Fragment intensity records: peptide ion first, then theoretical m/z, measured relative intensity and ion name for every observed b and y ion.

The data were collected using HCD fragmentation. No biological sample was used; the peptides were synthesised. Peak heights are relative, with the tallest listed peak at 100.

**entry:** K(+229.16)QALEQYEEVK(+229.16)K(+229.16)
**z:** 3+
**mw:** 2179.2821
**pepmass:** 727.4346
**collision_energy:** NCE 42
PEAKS
376.276 / 100 [y1]
557.361 / 100 [b3]
486.324 / 84 [b2]
799.488 / 53 [b5]
733.534 / 42 [y2]
670.445 / 40 [b4]
1253.751 / 24 [y6]
927.546 / 23 [b6]
832.602 / 22 [y3]
481.326 / 21 [y4^2+]
1090.687 / 21 [y5]
416.805 / 19 [y3^2+]
545.847 / 19 [y5^2+]
961.645 / 17 [y4]
279.184 / 14 [b3^2+]
1447.763 / 14 [b10]
691.408 / 13 [y7^2+]
1348.695 / 13 [b9]
367.270 / 11 [y2^2+]
400.247 / 10 [b5^2+]
627.379 / 10 [y6^2+]
1219.652 / 10 [b8]

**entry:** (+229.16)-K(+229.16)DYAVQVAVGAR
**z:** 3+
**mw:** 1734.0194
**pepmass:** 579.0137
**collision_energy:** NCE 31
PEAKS
351.731 / 100 [b2^2+]
582.345 / 67 [b6^2+]
468.781 / 50 [b4^2+]
667.398 / 50 [b8^2+]
518.316 / 33 [b5^2+]
631.879 / 33 [b7^2+]
700.410 / 33 [y7]
1033.579 / 33 [y10]
175.119 / 17 [y1]
433.263 / 17 [b3^2+]
473.283 / 17 [y5]
572.352 / 17 [y6]
745.443 / 17 [b10^2+]
799.478 / 17 [y8]

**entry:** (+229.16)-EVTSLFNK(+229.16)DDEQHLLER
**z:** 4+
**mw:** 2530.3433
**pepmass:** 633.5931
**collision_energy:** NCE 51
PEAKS
359.213 / 100 [b1]
175.119 / 68 [y1]
458.281 / 49 [b2]
646.361 / 46 [b4]
559.329 / 42 [b3]
530.330 / 36 [y4]
417.246 / 30 [y3]
304.162 / 13 [y2]
667.389 / 12 [y5]
759.445 / 10 [b5]
334.198 / 5 [y5^2+]
795.447 / 3 [y6]
804.438 / 3 [b10^2+]
906.513 / 3 [b6]
924.490 / 3 [y7]
1039.517 / 2 [y8]
746.924 / 1 [b9^2+]
1154.544 / 1 [y9]

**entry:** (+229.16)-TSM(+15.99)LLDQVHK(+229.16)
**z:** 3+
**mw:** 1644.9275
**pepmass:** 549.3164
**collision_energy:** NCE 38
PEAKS
513.335 / 100 [y2]
376.276 / 69 [y1]
257.171 / 65 [y2^2+]
565.285 / 31 [b3]
678.369 / 29 [b4]
612.403 / 17 [y3]
906.480 / 13 [b6]
306.705 / 8 [y3^2+]
855.489 / 8 [y5]
418.250 / 7 [b2]
1034.539 / 7 [b7]
428.248 / 6 [y5^2+]
740.462 / 5 [y4]
791.453 / 5 [b5]
331.218 / 4 [b1]
370.734 / 3 [y4^2+]
484.790 / 1 [y6^2+]
968.573 / 1 [y6]
1133.607 / 1 [b8]

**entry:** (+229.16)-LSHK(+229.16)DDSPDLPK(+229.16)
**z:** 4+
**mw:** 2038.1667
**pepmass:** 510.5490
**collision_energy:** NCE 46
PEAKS
473.328 / 100 [y2]
376.276 / 68 [y1]
577.832 / 41 [b6^2+]
237.168 / 31 [y2^2+]
385.557 / 26 [b6^3+]
347.215 / 19 [b5^3+]
430.286 / 19 [b2]
520.319 / 13 [b5^2+]
343.254 / 12 [b1]
727.388 / 12 [b9^2+]
414.568 / 9 [b7^3+]
284.176 / 8 [b3^2+]
462.805 / 8 [b4^2+]
621.348 / 8 [b7^2+]
308.873 / 5 [b4^3+]
567.345 / 4 [b3]
485.261 / 3 [b9^3+]
586.413 / 3 [y3]
701.440 / 2 [y4]
1000.551 / 2 [y7]
446.919 / 1 [b8^3+]
885.524 / 1 [y6]